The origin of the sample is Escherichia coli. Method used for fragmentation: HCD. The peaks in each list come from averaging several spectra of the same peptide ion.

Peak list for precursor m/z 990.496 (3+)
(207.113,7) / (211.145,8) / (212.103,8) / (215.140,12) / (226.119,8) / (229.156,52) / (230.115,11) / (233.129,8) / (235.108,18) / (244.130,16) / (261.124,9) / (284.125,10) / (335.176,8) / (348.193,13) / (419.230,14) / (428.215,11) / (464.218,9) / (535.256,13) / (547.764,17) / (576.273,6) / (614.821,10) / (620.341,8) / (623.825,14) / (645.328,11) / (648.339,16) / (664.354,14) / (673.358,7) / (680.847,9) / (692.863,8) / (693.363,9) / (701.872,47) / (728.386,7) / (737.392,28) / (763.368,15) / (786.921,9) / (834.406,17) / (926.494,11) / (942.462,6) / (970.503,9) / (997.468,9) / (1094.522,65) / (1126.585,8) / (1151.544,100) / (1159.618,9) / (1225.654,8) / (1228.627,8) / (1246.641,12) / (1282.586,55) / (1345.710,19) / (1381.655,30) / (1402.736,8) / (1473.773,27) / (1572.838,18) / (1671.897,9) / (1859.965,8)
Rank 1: YAIALNLERDSVGAVVM[+15.9949]GPYADLAEGMK (prob. 99%)
Modified residues: oxidation on M17; Formula: C130H209N33O42S2; Calculated mass: 2968.4674 Da; Matched intensity: 69%; Cleavages seen: 19 of 27; Protein: ATP synthase subunit alpha (atpA, P0ABB0); Organism: Escherichia coli; Order not fixed by the main ion series: Y1-A2, L5-D10, G26-K28
Peak identities: 335.176 -> y3 | 464.218 -> y4 | 535.256 -> y5 | 648.339 -> y6 | 763.368 -> y7 | 834.406 -> y8 | 997.468 -> y9 | 1094.522 -> y10 | 547.764 -> y10++ | 1151.544 -> y11 | 576.273 -> y11++ | 235.108 -> b2 | 348.193 -> b3 | 419.230 -> b4 | 1159.618 -> b10 | 1246.641 -> b11 | 623.825 -> b11++ | 1345.710 -> b12 | 673.358 -> b12++ | 1402.736 -> b13 | 701.872 -> b13++ | 1473.773 -> b14 | 737.392 -> b14++ | 1572.838 -> b15 | 786.921 -> b15++ | 1671.897 -> b16 | 261.124 -> y2-NH3 | 1228.627 -> b11-H2O | 614.821 -> b11-H2O++ | 664.354 -> b12-H2O++ | 692.863 -> b13-H2O++ | 693.363 -> b13-NH3++ | 728.386 -> b14-H2O++ | 207.113 -> a2 | 226.119 -> internal SVG-H2O | 244.130 -> internal SVG